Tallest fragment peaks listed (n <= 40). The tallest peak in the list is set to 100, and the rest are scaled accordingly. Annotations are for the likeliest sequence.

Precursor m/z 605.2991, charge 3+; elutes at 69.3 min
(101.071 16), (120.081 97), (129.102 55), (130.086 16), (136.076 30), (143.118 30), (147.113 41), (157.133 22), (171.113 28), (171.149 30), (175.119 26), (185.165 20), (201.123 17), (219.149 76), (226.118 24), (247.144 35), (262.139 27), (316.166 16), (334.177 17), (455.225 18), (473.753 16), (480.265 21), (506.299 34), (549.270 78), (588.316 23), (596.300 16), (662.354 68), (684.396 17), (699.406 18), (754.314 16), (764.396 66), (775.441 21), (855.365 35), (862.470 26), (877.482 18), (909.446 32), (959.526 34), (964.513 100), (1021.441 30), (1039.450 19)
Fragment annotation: y5 at 549.270, y6 at 662.354, y1-H2O at 129.102, y1 at 147.113, b7 at 855.365, y9 at 959.526, a2 at 171.149, b9-H2O at 1021.441, y2 at 262.139, y8 at 862.470, y7 at 775.441, y9 2+ at 480.265, b9 at 1039.450, y1-NH3 at 130.086, b6 at 754.314
Peptide candidates:
#1 VVEHEC[Carbamidomethyl]TPSILGMVDK: 0.99
PTMs: carbamidomethylation on C6
Formula: C77H128N20O26S2
Matched intensity: 39%
Bonds covered: 8 of 15
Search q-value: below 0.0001
Protein match: Large ribosomal subunit protein uL30 (rpmD, A0A139L2S0)
Organism: Bacteroides intestinalis
Probable second peptide in the scan: VFSLTSGAAVMK (2+, m/z 605.83): b2 at 247.144, b3 at 334.177, y8 at 764.396, y9 at 877.482, y10 at 964.513

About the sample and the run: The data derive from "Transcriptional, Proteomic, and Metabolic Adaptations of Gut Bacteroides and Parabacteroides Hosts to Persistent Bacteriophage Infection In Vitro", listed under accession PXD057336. Enzyme: trypsin. How were the spectra acquired? On Orbitrap Exploris 480, using HCD.